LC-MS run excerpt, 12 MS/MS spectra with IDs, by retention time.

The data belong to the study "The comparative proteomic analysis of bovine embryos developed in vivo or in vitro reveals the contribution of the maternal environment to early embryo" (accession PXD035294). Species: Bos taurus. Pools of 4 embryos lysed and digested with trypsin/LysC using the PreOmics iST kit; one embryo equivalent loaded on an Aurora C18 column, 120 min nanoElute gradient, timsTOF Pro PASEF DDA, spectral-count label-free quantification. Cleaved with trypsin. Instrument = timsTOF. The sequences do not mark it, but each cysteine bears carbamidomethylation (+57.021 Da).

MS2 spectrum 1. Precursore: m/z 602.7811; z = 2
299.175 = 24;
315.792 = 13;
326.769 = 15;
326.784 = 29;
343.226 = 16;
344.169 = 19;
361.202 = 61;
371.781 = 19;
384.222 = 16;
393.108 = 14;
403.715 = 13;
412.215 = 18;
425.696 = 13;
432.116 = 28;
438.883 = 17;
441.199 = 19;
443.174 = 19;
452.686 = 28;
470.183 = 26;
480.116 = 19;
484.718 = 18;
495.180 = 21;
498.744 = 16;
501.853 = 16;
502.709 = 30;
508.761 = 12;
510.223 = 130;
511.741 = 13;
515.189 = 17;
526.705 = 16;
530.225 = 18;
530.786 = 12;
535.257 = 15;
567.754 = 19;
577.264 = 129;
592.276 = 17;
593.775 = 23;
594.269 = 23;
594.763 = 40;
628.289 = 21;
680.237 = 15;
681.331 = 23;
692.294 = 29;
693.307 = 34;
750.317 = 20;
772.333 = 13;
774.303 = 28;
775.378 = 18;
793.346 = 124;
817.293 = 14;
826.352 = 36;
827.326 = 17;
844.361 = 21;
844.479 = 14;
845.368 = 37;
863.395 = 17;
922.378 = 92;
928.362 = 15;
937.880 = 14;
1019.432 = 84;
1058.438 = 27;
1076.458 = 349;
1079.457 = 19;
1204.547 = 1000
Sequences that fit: {"KGPETDSEWR": 0.99}
Elemental formula: C51H77N15O19 | Precursor mass error: -3.6 ppm | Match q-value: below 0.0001
Peaks accounted for: {"344.169": "y2-NH3", "384.222": "a4", "412.215": "b4", "443.174": "int(PETD)", "452.686": "y7-H2O++", "510.223": "y8++", "530.225": "y9-NH3++", "577.264": "y4", "593.775": "prec-H2O++", "594.269": "prec-NH3++", "628.289": "b6", "692.294": "y5", "793.346": "y6", "826.352": "b8-H2O", "827.326": "b8-NH3", "844.361": "b8", "922.378": "y7", "1019.432": "y8", "1058.438": "y9-H2O", "1076.458": "y9", "1204.547": "prec"}

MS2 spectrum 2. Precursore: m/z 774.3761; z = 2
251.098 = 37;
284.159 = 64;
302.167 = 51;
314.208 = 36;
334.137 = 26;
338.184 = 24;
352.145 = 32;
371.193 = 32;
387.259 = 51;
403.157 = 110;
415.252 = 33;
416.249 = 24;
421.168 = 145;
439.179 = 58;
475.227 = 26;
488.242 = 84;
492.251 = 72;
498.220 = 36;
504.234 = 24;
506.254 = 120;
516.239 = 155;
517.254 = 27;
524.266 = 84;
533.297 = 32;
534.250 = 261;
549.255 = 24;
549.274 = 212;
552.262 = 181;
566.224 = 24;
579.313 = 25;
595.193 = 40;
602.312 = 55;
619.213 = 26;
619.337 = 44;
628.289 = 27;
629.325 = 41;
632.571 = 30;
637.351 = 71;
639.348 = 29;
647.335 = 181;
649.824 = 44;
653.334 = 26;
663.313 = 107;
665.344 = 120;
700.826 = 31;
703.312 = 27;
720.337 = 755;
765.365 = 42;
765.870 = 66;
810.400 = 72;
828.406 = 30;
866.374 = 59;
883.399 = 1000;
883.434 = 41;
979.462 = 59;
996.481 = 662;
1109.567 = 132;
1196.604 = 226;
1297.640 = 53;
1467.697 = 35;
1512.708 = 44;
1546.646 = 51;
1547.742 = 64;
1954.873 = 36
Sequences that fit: {"SYTSLLYGNGPGYR": 0.99}
Elemental formula: C70H102N18O22 | Precursor mass error: -2.6 ppm | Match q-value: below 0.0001
Peaks accounted for: {"251.098": "b2", "284.159": "int(TSL-H2O)", "302.167": "int(TSL)", "334.137": "b3-H2O", "338.184": "y2", "352.145": "b3", "415.252": "int(TSLL)", "421.168": "b4-H2O", "439.179": "b4", "475.227": "y4-NH3", "492.251": "y4", "524.266": "a5", "534.250": "b5-H2O", "549.274": "y5", "552.262": "b5", "637.351": "a6", "647.335": "b6-H2O", "663.313": "y6", "665.344": "b6", "703.312": "y7-NH3", "720.337": "y7", "765.365": "prec-H2O++", "765.870": "prec-H2O++ isotope", "810.400": "b7-H2O", "828.406": "b7", "866.374": "y8-NH3", "883.399": "y8", "979.462": "y9-NH3", "996.481": "y9", "1109.567": "y10", "1196.604": "y11", "1297.640": "y12", "1547.742": "prec"}

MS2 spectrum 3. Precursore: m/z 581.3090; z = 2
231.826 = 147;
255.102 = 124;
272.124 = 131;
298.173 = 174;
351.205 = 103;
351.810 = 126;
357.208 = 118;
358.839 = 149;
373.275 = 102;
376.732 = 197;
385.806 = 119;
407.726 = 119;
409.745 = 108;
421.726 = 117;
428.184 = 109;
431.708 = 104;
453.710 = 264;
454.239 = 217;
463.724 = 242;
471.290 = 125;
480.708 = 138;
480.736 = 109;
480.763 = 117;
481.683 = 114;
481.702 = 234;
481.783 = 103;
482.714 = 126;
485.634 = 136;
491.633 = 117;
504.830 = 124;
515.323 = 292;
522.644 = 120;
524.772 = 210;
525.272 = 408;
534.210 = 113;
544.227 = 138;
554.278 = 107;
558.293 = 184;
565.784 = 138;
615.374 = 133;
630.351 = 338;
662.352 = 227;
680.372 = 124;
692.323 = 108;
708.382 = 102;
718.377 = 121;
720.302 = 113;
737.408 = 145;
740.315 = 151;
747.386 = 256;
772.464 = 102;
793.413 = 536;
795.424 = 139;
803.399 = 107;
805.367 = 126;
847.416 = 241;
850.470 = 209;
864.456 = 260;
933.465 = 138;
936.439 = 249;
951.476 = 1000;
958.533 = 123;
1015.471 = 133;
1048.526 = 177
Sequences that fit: {"LPSAYDLINR": 0.99}
Elemental formula: C52H84N14O16 | Precursor mass error: -13.4 ppm | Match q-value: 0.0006
Peaks accounted for: {"298.173": "b3", "351.205": "b4-H2O", "515.323": "y4", "524.772": "y9++", "534.210": "int(PSAYD)", "630.351": "y5", "793.413": "y6", "847.416": "y7-NH3", "864.456": "y7", "933.465": "y8-H2O", "951.476": "y8", "1048.526": "y9"}

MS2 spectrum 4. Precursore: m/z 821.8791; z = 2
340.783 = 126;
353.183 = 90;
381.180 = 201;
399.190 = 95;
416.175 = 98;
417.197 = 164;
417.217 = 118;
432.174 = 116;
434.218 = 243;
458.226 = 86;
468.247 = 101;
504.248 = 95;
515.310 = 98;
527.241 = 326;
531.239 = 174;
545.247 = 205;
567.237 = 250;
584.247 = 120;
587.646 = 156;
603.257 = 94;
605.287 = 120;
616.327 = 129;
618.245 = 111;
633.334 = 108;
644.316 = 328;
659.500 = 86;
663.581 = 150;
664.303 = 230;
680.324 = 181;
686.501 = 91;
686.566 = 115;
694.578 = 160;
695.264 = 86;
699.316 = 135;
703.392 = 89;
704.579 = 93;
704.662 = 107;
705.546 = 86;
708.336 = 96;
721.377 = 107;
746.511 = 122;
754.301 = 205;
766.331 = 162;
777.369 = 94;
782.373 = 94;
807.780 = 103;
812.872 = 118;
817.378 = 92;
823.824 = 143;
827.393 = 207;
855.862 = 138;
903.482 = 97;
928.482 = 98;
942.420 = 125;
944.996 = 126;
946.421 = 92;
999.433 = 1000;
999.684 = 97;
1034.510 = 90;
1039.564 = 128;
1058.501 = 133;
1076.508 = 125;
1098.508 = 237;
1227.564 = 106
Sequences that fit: {"LDSTQVGDFLGESM[Oxidation]K": 0.99}
Elemental formula: C69H111N17O27S | Precursor mass error: -7.3 ppm | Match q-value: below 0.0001
Peaks accounted for: {"381.180": "y3", "399.190": "b4-H2O", "417.197": "b4", "527.241": "b5-H2O", "545.247": "b5", "567.237": "y5", "605.287": "y11-NH3++", "616.327": "a6", "644.316": "b6", "664.303": "y12++", "680.324": "y6", "699.316": "y13-NH3++", "812.872": "prec-H2O++", "827.393": "y7", "942.420": "y8", "946.421": "b9-NH3", "999.433": "y9", "1034.510": "y10-CH4SO", "1058.501": "b10-H2O", "1076.508": "b10", "1098.508": "y10"}

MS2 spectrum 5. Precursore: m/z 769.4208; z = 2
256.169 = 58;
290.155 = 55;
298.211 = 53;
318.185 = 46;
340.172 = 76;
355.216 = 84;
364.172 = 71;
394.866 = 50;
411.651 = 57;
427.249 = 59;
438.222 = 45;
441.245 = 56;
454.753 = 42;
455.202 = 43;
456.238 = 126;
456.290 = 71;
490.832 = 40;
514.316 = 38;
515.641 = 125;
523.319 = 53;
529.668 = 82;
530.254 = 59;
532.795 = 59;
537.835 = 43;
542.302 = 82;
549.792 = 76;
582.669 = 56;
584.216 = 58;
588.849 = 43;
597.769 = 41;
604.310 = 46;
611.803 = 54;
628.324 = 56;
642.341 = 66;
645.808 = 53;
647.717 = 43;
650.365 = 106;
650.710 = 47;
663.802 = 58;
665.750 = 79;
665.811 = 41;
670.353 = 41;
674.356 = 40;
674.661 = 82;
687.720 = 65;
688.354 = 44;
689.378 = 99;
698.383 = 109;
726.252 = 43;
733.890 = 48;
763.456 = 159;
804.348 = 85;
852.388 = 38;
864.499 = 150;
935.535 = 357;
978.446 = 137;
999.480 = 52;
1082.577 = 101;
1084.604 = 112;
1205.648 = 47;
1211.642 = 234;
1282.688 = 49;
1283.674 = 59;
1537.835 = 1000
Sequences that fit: {"AALAEFATLHGPALR": 0.99}
Elemental formula: C70H112N20O19 | Precursor mass error: -9.2 ppm | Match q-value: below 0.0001
Peaks accounted for: {"256.169": "b3", "456.238": "b5", "456.290": "y4", "532.795": "y10-H2O++", "650.365": "y6", "674.356": "b7", "689.378": "y13-H2O++", "698.383": "y13++", "763.456": "y7", "864.499": "y8", "935.535": "y9", "1082.577": "b11", "1211.642": "y11", "1282.688": "y12", "1537.835": "prec"}

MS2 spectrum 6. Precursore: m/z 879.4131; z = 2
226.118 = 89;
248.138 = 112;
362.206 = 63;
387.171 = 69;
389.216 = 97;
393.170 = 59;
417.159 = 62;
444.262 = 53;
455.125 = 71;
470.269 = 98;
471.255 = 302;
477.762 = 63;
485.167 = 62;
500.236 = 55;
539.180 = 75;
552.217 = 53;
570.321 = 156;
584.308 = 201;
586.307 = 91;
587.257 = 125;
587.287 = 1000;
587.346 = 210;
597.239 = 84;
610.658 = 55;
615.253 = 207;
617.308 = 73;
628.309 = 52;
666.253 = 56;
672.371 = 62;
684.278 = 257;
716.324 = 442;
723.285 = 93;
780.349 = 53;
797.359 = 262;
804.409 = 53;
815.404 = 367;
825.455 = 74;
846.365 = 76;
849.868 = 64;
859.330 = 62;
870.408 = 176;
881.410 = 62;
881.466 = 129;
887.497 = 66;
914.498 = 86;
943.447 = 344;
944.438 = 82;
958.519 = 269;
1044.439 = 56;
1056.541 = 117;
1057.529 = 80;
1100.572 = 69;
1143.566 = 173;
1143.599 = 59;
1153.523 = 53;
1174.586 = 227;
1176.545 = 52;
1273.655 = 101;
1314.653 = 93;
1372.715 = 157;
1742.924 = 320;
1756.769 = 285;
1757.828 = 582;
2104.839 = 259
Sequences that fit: {"EGEEGLSLQVEPEWR": 0.90}
Elemental formula: C76H116N20O28 | Precursor mass error: -8.6 ppm | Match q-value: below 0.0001
Peaks accounted for: {"587.257": "a6", "587.287": "y4", "597.239": "b6-H2O", "615.253": "b6", "684.278": "b7-H2O", "716.324": "y5", "797.359": "b8-H2O", "815.404": "y6", "870.408": "prec-H2O++", "943.447": "b9", "1056.541": "y8", "1143.566": "y9", "1153.523": "b11-H2O"}

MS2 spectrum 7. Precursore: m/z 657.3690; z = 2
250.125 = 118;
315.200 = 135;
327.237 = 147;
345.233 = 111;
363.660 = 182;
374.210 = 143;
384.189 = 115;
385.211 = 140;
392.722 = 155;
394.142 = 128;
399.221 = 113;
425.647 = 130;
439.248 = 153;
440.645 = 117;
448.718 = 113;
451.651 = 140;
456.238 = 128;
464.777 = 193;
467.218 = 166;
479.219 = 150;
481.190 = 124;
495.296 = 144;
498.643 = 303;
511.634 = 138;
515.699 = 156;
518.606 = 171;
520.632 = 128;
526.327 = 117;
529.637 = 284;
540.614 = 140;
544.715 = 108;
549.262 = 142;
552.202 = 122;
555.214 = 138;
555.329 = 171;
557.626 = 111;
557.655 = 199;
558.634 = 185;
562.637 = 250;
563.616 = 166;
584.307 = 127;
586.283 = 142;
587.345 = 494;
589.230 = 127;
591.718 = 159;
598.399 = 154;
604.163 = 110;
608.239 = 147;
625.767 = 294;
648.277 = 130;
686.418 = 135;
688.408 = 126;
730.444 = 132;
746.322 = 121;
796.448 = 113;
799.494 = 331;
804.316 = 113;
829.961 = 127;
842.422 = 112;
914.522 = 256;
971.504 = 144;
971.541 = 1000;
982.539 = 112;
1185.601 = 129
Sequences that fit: {"TGAIGDLVIIGER": 0.90}
Elemental formula: C57H100N16O19 | Precursor mass error: -8.8 ppm | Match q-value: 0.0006
Peaks accounted for: {"399.221": "int(IGDL)", "587.345": "y5", "686.418": "y6", "799.494": "y7", "914.522": "y8", "971.541": "y9"}

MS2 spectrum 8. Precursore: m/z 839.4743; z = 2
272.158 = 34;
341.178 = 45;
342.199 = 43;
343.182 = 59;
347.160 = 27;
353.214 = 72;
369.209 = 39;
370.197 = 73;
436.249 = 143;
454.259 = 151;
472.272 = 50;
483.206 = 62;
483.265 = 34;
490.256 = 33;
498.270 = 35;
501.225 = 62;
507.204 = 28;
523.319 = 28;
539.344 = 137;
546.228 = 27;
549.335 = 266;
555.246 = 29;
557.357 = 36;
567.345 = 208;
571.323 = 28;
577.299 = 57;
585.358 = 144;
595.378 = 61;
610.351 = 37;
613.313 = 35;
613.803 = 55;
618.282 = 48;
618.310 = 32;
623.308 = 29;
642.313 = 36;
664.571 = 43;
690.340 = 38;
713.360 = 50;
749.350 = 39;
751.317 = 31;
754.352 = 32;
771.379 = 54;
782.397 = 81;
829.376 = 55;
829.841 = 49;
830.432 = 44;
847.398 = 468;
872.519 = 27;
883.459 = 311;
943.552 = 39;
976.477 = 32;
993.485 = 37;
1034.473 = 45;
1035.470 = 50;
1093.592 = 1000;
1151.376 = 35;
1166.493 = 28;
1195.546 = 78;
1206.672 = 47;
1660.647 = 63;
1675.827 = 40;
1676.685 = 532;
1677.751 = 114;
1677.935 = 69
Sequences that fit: {"LGTLSIPLPPAQSLDR": 0.90}
Elemental formula: C75H128N20O23 | Precursor mass error: -7.2 ppm | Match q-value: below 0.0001
Peaks accounted for: {"272.158": "b3", "454.259": "b5-H2O", "472.272": "b5", "490.256": "y4", "557.357": "a6", "567.345": "b6-H2O", "585.358": "b6", "618.310": "y5", "883.459": "y8", "1093.592": "y10", "1206.672": "y11", "1677.935": "prec"}

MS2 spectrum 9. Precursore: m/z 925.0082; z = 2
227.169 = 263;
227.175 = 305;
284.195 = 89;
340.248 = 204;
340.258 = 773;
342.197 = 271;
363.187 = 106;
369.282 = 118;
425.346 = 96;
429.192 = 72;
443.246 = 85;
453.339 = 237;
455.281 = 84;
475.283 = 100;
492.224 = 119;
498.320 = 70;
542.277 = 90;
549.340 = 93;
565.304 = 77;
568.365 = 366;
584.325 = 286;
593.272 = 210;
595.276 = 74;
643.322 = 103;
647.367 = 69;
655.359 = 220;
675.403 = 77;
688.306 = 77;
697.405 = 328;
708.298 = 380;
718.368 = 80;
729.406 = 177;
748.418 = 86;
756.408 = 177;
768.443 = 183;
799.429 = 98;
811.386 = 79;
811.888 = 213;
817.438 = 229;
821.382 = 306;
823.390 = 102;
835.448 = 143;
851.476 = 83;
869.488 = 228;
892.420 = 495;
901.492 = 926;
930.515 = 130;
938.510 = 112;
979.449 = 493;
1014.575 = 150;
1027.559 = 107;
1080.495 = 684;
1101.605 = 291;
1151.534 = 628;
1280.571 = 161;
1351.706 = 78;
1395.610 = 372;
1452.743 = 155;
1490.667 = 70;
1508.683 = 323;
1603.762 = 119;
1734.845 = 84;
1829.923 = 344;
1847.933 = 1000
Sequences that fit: {"VLAITSYSIPESIQSLK": 0.99}
Elemental formula: C84H141N19O27 | Precursor mass error: -12.2 ppm | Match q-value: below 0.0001
Peaks accounted for: {"284.195": "b3", "475.283": "y4", "498.320": "b5", "675.403": "y6", "718.368": "y13-NH3++", "748.418": "b7", "817.438": "b8-H2O", "835.448": "b8", "901.492": "y8", "930.515": "b9-H2O", "1014.575": "y9", "1101.605": "y10", "1351.706": "y12", "1452.743": "y13"}
Looks chimeric with: ILLLDEATSALDTESEK, charge 2, m/z 924.47; its peaks: b2 227.175, b3 340.258, y3 363.187, b4 453.339, y4 492.224, b5 568.365, y5 593.272, b6 697.405, y6 708.298, b7 768.443, y7 821.382, b8 869.488, y8 892.420, y9 979.449, b10 1027.559, y10 1080.495, y11 1151.534, y12 1280.571, y14 1508.683, y16 1734.845

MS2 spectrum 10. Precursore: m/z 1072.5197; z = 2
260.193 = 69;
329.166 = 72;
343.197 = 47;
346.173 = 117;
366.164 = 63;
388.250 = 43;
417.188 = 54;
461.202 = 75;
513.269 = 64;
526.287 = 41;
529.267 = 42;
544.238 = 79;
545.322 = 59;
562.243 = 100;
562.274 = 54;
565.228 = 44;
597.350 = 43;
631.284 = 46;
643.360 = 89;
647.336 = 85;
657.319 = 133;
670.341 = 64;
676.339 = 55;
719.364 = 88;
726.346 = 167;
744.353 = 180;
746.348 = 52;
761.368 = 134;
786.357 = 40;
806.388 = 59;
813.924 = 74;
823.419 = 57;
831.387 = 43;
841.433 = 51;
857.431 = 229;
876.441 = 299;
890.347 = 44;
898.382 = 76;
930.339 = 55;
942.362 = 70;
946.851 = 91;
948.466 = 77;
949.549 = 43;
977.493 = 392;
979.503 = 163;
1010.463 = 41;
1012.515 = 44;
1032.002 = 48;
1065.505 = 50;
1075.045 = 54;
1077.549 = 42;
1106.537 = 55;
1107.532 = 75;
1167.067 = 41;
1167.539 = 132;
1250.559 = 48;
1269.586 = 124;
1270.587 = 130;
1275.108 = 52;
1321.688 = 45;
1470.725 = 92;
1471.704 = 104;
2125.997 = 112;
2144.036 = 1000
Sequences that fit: {"MTLDTLSIYETPSM[Oxidation]GLLDK": 0.90}
Elemental formula: C93H154N20O33S2 | Precursor mass error: -8.4 ppm | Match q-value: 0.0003
Peaks accounted for: {"346.173": "b3", "461.202": "b4", "544.238": "b5-H2O", "545.322": "y5", "562.243": "b5", "657.319": "b6-H2O", "726.346": "y13-H2O++", "744.353": "b7-H2O", "761.368": "y7-H2O", "857.431": "b8-H2O", "876.441": "y8", "977.493": "y9", "1106.537": "y10", "1107.532": "y10 isotope", "1167.539": "b10", "1250.559": "b11-H2O", "1269.586": "y11", "1270.587": "y11 isotope", "2144.036": "prec"}

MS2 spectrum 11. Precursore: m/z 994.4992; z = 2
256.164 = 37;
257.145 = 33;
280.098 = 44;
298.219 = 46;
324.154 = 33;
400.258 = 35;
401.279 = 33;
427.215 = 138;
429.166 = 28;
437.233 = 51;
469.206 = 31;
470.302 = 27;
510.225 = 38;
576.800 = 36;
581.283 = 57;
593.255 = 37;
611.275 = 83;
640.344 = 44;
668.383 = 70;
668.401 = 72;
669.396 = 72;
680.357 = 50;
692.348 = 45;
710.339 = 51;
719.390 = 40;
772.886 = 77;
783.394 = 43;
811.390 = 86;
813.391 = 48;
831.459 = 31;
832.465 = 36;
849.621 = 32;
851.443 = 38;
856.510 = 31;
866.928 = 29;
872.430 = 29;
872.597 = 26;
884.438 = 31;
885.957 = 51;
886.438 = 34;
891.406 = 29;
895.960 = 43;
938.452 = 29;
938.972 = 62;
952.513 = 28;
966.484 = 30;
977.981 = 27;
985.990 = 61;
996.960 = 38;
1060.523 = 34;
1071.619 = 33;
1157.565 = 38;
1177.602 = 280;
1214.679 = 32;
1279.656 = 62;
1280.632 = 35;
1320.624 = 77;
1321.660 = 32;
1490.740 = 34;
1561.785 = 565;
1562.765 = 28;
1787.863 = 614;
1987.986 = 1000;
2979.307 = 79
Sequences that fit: {"LSPEPWTPETGLVTDAFK": 0.90}
Elemental formula: C92H138N20O29 | Precursor mass error: -5.0 ppm | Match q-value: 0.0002
Peaks accounted for: {"324.154": "int(PEP)", "427.215": "b4", "581.283": "y5", "611.275": "int(PEPWT)", "680.357": "y6", "692.348": "b6-H2O", "710.339": "b6", "772.886": "y14-NH3++", "783.394": "a7", "811.390": "b7", "832.465": "y8-H2O", "985.990": "prec-NH3++", "1177.602": "y11", "1490.740": "b14-H2O", "1561.785": "y14", "1787.863": "y16", "1987.986": "prec"}
Looks chimeric with: AIAELGIYPAVDPLDSTSR, charge 2, m/z 994.51; its peaks: b3 256.164, y10 1060.523, y11 1157.565, y12 1320.624

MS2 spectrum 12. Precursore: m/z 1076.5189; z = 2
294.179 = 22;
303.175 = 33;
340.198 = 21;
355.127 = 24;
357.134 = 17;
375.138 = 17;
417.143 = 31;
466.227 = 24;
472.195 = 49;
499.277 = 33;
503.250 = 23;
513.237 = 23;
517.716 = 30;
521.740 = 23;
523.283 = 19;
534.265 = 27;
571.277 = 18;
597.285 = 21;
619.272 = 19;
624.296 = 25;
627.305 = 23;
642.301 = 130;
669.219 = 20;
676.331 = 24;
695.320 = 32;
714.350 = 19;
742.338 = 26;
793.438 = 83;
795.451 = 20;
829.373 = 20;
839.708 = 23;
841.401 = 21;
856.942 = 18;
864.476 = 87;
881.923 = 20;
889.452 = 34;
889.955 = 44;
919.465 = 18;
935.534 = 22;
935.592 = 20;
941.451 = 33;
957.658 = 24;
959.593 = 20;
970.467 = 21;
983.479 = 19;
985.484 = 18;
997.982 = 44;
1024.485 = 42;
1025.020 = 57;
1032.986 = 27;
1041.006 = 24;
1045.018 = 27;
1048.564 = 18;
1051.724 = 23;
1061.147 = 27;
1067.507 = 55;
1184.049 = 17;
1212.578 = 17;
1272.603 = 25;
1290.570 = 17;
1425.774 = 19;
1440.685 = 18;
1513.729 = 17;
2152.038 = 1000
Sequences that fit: {"ASTDPVAADLEM[Oxidation]AAGLTDIFK": 0.99}
Elemental formula: C93H150N22O34S | Precursor mass error: -8.0 ppm | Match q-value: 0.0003
Peaks accounted for: {"294.179": "y2", "357.134": "b4-H2O", "472.195": "b5", "571.277": "b6", "597.285": "y11-H2O++", "624.296": "b7-H2O", "642.301": "b7", "695.320": "b8-H2O", "793.438": "y7", "864.476": "y8", "889.452": "y17++", "889.955": "y17++ isotope", "935.534": "y9", "941.451": "b10", "1041.006": "y20++", "1067.507": "prec-H2O++", "2152.038": "prec"}